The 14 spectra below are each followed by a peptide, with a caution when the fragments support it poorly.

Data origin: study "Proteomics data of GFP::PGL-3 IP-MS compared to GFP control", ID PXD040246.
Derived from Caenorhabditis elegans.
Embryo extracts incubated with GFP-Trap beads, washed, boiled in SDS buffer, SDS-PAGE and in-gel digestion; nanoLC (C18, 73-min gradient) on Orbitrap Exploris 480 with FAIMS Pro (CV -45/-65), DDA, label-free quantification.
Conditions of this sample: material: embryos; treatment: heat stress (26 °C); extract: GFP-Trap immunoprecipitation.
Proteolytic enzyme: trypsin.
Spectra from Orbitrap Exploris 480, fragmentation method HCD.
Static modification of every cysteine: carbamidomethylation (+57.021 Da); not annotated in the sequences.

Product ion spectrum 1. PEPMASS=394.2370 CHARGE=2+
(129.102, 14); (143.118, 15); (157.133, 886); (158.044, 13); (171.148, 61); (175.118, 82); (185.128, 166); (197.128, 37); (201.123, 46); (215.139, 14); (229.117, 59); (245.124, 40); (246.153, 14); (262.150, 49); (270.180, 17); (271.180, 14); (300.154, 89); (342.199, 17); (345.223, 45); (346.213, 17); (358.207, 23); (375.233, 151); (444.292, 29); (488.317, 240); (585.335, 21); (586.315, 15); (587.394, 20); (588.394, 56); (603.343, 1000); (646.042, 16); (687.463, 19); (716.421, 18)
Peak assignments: y1 +R 175.118, y2 +S 262.150, y3 +L 375.233, y4 +L 488.317, y5 +D 603.343, y6 +I 716.421, b2 +AI 185.128, b3 +D 300.154, y2-NH3 245.124, y3-NH3 358.207, y5-H2O 585.335, y5-NH3 586.315, a2 157.133, internal-LS 201.123, internal-ID 229.117, internal-IDL 342.199
Peptide: AIDLLSR, 0.95
Precursor mass error: -0.6 ppm; Matched intensity: 88%; Protein: Splicing factor Cactin (cacn-1, G5EG14); Location: 199-205; Protein's organism: Caenorhabditis elegans

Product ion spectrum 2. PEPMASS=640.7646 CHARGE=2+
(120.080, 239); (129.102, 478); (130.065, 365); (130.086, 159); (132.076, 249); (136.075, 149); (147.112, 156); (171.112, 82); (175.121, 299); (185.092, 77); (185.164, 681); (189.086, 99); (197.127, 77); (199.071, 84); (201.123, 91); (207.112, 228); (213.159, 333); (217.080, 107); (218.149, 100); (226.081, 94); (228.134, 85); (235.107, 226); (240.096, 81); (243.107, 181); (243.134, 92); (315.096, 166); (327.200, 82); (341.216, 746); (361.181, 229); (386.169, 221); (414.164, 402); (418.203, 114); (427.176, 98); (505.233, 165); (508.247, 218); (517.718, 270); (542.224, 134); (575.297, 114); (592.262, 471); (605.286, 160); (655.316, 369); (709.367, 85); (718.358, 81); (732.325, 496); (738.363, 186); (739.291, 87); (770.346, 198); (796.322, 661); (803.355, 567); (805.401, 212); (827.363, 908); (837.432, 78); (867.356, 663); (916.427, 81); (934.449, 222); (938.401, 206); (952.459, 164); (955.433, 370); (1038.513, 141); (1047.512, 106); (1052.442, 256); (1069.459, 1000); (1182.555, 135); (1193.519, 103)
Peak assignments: -
Peptide: not identified

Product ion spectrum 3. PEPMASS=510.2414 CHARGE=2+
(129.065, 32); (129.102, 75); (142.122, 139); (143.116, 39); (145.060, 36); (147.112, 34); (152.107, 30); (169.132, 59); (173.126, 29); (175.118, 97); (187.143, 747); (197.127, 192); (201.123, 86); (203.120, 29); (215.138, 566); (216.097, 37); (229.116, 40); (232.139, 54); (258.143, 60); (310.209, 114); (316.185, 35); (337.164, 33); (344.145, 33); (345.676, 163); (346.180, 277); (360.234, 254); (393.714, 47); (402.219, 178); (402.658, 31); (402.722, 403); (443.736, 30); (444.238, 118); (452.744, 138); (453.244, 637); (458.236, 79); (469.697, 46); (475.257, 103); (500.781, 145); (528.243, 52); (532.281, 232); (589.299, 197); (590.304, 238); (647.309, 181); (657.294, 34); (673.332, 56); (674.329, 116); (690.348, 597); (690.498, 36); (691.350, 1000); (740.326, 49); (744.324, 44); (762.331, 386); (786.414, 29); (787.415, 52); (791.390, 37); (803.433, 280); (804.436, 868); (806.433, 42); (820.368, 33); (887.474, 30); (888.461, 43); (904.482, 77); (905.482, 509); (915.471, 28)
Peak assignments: y1 +R 175.118, y4 +ATQ 475.257, y5 +G 532.281, y6 +D 647.309, y7 +D 762.331, b2 +SG 145.060, b3 +L 258.143, y4-NH3 458.236, y7-H2O 744.324
Peptide: SGLDDGATQR, 0.90
Precursor mass error: +0.3 ppm; Matched intensity: 12%; Protein: CNH domain-containing protein (CELE_F01G4.4, I2HAE5); Location: 385-394; Protein's organism: Caenorhabditis elegans

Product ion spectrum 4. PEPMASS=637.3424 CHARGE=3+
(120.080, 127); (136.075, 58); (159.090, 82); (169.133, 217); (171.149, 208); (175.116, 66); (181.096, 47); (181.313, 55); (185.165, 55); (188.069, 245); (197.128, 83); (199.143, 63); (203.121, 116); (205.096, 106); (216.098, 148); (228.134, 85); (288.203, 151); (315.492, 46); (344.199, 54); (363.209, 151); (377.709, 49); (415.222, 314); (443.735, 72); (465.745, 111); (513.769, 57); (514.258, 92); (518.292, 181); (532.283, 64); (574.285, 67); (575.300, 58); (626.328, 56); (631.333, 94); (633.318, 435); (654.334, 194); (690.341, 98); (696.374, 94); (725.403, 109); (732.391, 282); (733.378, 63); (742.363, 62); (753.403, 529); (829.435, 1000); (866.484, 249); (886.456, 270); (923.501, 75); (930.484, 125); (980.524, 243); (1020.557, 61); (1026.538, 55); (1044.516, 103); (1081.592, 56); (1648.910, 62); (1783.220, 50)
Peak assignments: -
Peptide: no reliable match

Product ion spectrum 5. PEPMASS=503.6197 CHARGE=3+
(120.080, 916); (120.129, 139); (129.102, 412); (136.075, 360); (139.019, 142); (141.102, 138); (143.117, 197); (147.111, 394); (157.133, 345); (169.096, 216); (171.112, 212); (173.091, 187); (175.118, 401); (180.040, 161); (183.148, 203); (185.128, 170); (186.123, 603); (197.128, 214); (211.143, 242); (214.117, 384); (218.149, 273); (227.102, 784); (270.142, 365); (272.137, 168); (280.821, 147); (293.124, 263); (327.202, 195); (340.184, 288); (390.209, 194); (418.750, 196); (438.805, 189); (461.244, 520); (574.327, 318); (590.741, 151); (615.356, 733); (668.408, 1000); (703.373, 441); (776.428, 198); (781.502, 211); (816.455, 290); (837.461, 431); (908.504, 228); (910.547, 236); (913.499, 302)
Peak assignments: y1 +R 175.118, y3 +TN 390.209, y4 +A 461.244, y5 +I 574.327, y6 +E 703.373, y7 +L 816.455, y8 +P 913.499, b2 +NV 214.117, b3 +I 327.202, y2-NH3 272.137, a2 186.123, internal-PAT 270.142, internal-PLE 340.184
Peptide: NVIPATPLEIATNR, 0.99
Precursor mass error: +0.9 ppm; Matched intensity: 32%; Protein: Vacuolar protein sorting-associated protein 54 (vps-54, Q22639); Location: 280-293; Protein's organism: Caenorhabditis elegans

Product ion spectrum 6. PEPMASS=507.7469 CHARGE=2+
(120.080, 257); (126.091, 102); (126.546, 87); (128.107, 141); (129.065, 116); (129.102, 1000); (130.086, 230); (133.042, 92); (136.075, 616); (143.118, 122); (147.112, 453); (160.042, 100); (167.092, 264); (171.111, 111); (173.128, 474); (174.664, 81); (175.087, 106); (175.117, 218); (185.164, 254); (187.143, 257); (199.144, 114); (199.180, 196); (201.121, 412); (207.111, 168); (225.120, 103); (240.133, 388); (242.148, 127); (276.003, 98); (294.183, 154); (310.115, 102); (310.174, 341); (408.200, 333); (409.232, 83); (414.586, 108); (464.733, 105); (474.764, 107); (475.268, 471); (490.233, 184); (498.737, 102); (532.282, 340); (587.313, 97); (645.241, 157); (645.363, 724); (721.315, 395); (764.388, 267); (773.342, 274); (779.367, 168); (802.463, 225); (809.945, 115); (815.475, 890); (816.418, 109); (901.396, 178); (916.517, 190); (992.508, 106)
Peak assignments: -
Peptide: unassigned

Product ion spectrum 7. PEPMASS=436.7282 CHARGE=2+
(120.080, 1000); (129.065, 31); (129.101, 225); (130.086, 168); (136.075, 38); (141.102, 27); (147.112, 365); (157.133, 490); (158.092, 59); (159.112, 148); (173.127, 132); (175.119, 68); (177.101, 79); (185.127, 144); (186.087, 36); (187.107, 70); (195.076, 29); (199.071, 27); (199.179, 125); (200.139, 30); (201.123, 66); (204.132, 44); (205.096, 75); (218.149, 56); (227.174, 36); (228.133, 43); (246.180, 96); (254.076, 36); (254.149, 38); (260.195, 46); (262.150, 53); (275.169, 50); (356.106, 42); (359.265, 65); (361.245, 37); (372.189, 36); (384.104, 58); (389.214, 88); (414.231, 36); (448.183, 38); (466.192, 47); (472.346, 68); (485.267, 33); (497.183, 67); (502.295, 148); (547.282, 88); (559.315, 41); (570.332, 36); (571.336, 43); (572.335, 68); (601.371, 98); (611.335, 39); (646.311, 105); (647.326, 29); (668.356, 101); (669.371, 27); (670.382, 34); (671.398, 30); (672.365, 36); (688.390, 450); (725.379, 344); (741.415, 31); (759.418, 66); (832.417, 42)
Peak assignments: y1 +K 147.112, y2 +I 260.195, y3 +T 361.245, y5 +SY 611.335, y6 +G 668.356, y7 +G 725.379, b2 +FG 205.096, y1-H2O 129.101, y1-NH3 130.086, a2 177.101, F immonium 120.080, Y immonium 136.075
Peptide: FGGSYTIK, 0.90
Precursor mass error: -2.4 ppm; Matched intensity: 39%; Protein: Protein timeless homolog (tim-1, G5EDN3); Location: 271-278; Protein's organism: Caenorhabditis elegans

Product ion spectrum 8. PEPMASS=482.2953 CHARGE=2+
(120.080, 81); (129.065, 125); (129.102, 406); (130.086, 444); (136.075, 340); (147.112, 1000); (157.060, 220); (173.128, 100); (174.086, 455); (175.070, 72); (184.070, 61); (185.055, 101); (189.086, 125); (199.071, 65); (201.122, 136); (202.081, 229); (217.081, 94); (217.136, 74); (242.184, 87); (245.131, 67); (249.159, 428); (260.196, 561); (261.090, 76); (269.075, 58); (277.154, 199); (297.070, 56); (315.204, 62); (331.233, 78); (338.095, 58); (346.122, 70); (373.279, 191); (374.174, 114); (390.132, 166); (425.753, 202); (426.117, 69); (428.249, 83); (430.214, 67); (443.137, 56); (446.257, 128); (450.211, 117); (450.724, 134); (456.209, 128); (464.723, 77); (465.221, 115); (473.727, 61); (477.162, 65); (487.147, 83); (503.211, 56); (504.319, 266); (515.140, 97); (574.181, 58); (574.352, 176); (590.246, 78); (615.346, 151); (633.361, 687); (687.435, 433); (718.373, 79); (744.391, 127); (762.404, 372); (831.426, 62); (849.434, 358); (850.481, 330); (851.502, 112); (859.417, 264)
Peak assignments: y1 +K 147.112, y3 +IA 331.233, y4 +D 446.257, y5 +K 574.352, y6 +I 687.435, y7++ +Y 425.753, b2 +IY 277.154, b5 +IKD 633.361, y1-H2O 129.102, y1-NH3 130.086, y2-NH3 201.122, y4-H2O 428.249, b5-H2O 615.346, a2 249.159, Y immonium 136.075
Peptide: IYIKDIAK, 0.95
Precursor mass error: -4.2 ppm; Matched intensity: 43%; Protein: 26S proteasome non-ATPase regulatory subunit 3 (rpn-3, Q04908); Location: 385-392; Protein's organism: Caenorhabditis elegans

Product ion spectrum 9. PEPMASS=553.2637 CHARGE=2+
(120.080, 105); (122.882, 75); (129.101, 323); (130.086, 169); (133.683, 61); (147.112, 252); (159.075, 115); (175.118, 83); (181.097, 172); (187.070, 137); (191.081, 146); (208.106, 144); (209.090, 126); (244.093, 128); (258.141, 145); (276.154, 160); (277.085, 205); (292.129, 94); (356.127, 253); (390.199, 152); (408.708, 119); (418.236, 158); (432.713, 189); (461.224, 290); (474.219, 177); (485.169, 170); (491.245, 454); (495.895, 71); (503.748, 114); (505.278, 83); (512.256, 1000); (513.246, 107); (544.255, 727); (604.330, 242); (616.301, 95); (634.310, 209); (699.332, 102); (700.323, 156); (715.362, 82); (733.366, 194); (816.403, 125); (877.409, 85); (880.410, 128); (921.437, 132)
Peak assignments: y1 +K 147.112, y2 +E 276.154, y3 +N 390.199, y4 +T 491.245, y5 +L 604.330, y6 +E 733.366, y7 +M(+15.99) 880.410, y1-H2O 129.101, y1-NH3 130.086, y2-H2O 258.141, y4-NH3 474.219, y6-H2O 715.362, y7-CH4SO 816.403, b2-H2O 208.106, b2-NH3 209.090, b3-NH3 356.127, b4-NH3 485.169, prec-H2O++ 544.255, internal-NE 244.093, internal-M(+15.99)E 277.085
Peptide: QPM(+15.99)ELTNEK, 0.99
Precursor mass error: +0.7 ppm; Matched intensity: 53%; Protein: Uncharacterized protein T05H10.4 (T05H10.4, Q09348); Location: 25-33; Protein's organism: Caenorhabditis elegans

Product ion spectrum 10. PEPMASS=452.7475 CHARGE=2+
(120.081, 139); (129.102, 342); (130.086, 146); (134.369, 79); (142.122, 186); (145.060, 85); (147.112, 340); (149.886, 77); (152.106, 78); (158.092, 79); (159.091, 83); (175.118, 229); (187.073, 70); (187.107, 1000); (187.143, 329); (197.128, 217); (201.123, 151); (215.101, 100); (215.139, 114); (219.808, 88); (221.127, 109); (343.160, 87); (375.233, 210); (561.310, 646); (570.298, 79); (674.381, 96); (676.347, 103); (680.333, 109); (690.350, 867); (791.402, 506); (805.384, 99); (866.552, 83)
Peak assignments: y1 +R 175.118, y3 +VT 375.233, y4 +W 561.310, y5 +E 690.350, y6 +T 791.402, b2 +LT 215.139, y1-NH3 158.092, b2-H2O 197.128, a2 187.143, internal-VT 201.123, W immonium 159.091
Peptide: LTEWVTR, 0.95
Precursor mass error: -1.1 ppm; Matched intensity: 50%; Protein: Thioredoxin domain-containing protein (CELE_ZK973.11, Q9N4L6); Location: 218-224; Protein's organism: Caenorhabditis elegans

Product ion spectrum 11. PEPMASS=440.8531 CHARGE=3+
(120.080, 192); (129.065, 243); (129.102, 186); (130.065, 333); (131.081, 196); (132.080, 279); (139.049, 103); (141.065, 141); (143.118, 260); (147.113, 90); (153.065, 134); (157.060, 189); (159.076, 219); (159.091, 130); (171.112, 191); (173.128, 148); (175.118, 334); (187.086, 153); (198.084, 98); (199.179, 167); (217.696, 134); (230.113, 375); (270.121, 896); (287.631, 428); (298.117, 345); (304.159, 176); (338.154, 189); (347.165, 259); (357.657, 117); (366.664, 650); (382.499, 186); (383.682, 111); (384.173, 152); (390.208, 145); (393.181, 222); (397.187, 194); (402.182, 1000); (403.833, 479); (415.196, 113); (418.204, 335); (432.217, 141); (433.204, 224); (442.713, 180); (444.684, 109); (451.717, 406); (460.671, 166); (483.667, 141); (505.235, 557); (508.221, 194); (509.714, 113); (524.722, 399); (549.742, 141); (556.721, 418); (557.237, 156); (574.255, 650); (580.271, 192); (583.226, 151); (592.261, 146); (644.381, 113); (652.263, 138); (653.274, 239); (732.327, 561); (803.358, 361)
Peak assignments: -
Peptide: no peptide assigned

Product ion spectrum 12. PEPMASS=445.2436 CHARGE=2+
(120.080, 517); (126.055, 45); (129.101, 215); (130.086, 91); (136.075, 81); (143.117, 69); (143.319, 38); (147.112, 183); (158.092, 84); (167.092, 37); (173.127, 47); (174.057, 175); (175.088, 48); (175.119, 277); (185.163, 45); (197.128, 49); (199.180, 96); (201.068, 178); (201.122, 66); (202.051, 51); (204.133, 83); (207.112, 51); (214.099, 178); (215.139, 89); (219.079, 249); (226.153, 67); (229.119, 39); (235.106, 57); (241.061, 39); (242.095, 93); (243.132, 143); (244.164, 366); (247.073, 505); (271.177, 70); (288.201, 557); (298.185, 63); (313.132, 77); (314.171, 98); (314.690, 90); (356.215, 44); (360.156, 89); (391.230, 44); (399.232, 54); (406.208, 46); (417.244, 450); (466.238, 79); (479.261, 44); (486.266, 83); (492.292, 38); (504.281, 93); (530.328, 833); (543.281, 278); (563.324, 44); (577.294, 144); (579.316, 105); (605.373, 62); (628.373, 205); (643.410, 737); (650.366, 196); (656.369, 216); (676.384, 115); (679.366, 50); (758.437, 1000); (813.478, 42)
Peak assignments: y1 +R 175.119, y2 +L 288.201, y3 +E 417.244, y4 +I 530.328, y5 +I 643.410, y6 +D 758.437, b2 +MD 247.073, b3 +I 360.156, y1-NH3 158.092, y2-NH3 271.177, y3-H2O 399.232, a2 219.079, internal-DI-CO 201.122, internal-IE-CO 215.139, internal-DI 229.119, internal-IE 243.132, internal-IIE 356.215
Peptide: MDIIELR, 0.95
Precursor mass error: -1.4 ppm; Matched intensity: 51%; Protein: Smr domain-containing protein (nonu-1, Q19803); Location: 307-313; Protein's organism: Caenorhabditis elegans

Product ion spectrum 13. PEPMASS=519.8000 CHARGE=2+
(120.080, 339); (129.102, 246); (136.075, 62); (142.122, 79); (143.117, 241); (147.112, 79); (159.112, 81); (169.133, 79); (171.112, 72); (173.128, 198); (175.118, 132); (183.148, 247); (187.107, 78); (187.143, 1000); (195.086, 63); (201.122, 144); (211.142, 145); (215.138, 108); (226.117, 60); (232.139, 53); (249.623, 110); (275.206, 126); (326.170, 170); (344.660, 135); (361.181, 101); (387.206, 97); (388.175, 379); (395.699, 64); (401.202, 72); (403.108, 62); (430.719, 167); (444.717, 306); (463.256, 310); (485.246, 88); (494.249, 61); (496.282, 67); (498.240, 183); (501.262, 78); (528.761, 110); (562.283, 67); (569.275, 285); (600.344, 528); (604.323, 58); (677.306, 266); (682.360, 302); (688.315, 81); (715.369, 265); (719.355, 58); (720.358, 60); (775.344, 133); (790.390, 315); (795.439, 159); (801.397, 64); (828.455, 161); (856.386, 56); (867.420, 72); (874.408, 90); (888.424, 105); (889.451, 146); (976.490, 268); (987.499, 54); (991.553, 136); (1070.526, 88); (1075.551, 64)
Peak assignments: y1 +R 175.118, y5 600.344, y6 +D 715.369, y7 +L 828.455, y8++ +P 463.256, b2 +LP 211.142, a2 183.148
Peptide: LPLDPQLSR, 0.90
Precursor mass error: -1.4 ppm; Matched intensity: 18%; Protein: Probable ATP-dependent RNA helicase spindle-E (ythc-2, Q20644); Location: 883-891; Protein's organism: Caenorhabditis elegans

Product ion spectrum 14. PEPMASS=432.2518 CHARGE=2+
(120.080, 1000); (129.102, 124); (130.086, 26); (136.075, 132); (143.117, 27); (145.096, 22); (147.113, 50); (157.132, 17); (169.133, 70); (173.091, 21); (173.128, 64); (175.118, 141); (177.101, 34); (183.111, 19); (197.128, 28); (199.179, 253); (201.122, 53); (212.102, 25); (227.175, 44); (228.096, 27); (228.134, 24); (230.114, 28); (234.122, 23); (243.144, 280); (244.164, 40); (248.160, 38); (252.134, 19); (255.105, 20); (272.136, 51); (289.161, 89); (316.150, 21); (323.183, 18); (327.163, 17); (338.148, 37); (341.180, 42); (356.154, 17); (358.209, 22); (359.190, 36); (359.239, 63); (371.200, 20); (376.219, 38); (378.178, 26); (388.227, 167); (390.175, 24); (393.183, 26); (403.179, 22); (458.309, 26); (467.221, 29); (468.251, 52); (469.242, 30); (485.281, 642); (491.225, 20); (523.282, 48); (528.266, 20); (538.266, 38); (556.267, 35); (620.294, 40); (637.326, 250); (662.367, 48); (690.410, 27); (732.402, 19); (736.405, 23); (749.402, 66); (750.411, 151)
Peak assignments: y1 +K 147.113, y2 +T 248.160, y3 +Q 376.219, y4 +F 523.282, y5 +N 637.326, y6 +I 750.411, b2 +II 227.175, y1-H2O 129.102, y1-NH3 130.086, y3-H2O 358.209, y3-NH3 359.190, y5-NH3 620.294, y6-H2O 732.402, a2 199.179, internal-QT-H2O 212.102, internal-IN 228.134, internal-QT 230.114, internal-NFQ 390.175, internal-NFQT 491.225, F immonium 120.080
Peptide: IINFQTK, 0.98
Precursor mass error: -2.6 ppm; Matched intensity: 46%; Protein: SEC7 domain-containing protein (agef-1, G5EFH7); Location: 1566-1572; Protein's organism: Caenorhabditis elegans